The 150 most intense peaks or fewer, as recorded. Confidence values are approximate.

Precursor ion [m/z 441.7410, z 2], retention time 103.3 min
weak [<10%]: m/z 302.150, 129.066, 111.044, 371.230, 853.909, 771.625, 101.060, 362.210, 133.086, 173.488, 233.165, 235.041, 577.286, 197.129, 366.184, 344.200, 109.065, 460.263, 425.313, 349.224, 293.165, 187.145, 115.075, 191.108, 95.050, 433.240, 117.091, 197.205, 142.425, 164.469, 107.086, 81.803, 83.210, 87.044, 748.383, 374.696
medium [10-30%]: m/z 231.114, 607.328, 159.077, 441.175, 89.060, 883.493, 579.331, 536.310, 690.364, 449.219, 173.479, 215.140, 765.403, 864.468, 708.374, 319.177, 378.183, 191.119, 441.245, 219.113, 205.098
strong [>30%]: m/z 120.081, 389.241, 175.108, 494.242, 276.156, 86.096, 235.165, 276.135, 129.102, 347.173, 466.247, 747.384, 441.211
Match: AGFAFLTGV
P(correct): 0.99
Lower-ranked matches: none
Molecular formula: C43H63N9O11
Precursor mass error: +3.1 ppm
Backbone bonds with an ion: 7 of 8
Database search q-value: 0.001
Species: Homo sapiens
Residues the ladder does not order: A1-G2
Annotation: [(86.096, "L/I immonium"), (120.081, "F immonium"), (129.066, "b2"), (159.077, "int TG"), (175.108, "y2"), (187.145, "int LT-CO"), (191.119, "int FA-CO"), (197.129, "int LT-H2O"), (205.098, "int GF"), (215.140, "int LT"), (219.113, "int FA"), (276.135, "b3"), (276.156, "y3"), (319.177, "a4"), (344.200, "int FLT-H2O"), (347.173, "b4"), (362.210, "int FLT"), (366.184, "int FAF"), (371.230, "y4-H2O"), (389.241, "y4"), (466.247, "a5"), (494.242, "b5"), (536.310, "y5"), (579.331, "a6"), (607.328, "b6"), (690.364, "b7-H2O"), (708.374, "b7"), (747.384, "b8-H2O"), (748.383, "b8-H2O isotope"), (765.403, "b8")]

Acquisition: The specimen is from Homo sapiens. Experimental condition: run type: fraction series; strain: SK-N-MC expressing HLA-A*02:01; material: cells; health: Ewing sarcoma; treatment: untreated; extract: HLA class I peptides (bb7.2 immunoprecipitation); fraction: 7. The samples were not digested with a protease. The measurements were made on Orbitrap Fusion.